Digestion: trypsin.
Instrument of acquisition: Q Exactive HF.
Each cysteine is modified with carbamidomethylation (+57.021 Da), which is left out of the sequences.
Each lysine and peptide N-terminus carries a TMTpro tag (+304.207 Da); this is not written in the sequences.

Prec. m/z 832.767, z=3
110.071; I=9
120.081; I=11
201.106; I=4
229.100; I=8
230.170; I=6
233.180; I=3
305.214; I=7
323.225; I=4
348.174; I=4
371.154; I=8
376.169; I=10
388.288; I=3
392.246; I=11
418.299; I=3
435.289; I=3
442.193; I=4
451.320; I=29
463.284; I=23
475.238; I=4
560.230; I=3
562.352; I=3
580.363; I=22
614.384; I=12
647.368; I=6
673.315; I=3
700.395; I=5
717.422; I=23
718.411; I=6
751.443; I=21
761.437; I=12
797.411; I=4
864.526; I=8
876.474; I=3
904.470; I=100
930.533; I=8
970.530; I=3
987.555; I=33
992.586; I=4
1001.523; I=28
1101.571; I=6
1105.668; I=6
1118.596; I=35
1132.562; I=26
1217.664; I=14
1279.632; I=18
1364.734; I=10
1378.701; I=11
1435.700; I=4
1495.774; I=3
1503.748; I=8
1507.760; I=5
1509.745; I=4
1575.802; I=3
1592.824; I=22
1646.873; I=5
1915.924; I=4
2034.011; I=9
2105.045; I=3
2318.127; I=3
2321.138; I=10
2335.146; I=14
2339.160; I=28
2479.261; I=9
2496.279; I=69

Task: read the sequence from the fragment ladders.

Precursor record: m/z 832.767 | charge 3+ | neutral mass 2495.279 Da.

Start at 19.018 (water plus a proton) and follow the y series from the C-terminus:
y1 451.320: +432.302 = K(+304.21)
y2 580.363: +129.043 = E
y3 717.422: +137.059 = H
y5 930.533: +213.111 = possibly G + R, or N + V (order not shown)
y6 987.555: +57.022 = G
y7 1118.596: +131.041 = M
y8 1217.664: +99.068 = V
y9 1364.734: +147.070 = F
y10 1495.774: +131.040 = M
y11 1592.824: +97.050 = P
y? 2034.011: +441.187 = a gap (residues unknown)
y? 2105.045: +71.034 = A
Whole peptide (MH+) minus the last y ion: 391.24 = S with the terminal +304.21

b series, N-terminal residue first, counted from a proton (1.007):
b1 392.246: +391.239 = S with the terminal +304.21
b2 463.284: +71.038 = A
b4 647.368: +184.084 = possibly P + S (order not shown)
b5 718.411: +71.043 = A
b7 904.470: +186.059 = possibly A + D, or E + G (order not shown)
b8 1001.523: +97.053 = P
b9 1132.562: +131.039 = M
b10 1279.632: +147.070 = F
b11 1378.701: +99.069 = V
b12 1509.745: +131.044 = M

These singly charged ions give only part of the sequence: SA<gap 184.084>A<gap 186.059>PMFVMG<gap 213.111>HEK.

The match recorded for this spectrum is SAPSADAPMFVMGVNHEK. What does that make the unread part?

The gap of 184.084 is PS, calculated 184.085.
The gap of 186.059 is DA, calculated 186.064.
The gap of 213.111 is VN, calculated 213.111.
Total: 2495.280 Da calculated, 2495.279 Da from the precursor.

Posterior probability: 0.99
Explained peaks:
904.470,b7
2496.279,precursor
1118.596,y7
987.555,y6
451.320,y1
1001.523,b8
1132.562,b9
463.284,b2
717.422,y3
580.363,y2
1592.824,y11
1279.632,b10
1217.664,y8
120.081,Imm-F
1378.701,b11
392.246,b1
1364.734,y9
376.169,internal PMF
110.071,Imm-H
2034.011,y16
229.100,internal PM
371.154,internal PSAD
930.533,y5
305.214,whole tag
718.411,b5
647.368,b4
1101.571,y7-NH3
700.395,b5-H2O
1509.745,b12
201.106,internal PM-CO
475.238,internal PMFV
442.193,internal PSADA
1495.774,y10
435.289,a2
1575.802,y11-NH3
876.474,a7
970.530,y6-NH3
562.352,y2-H2O
2105.045,y17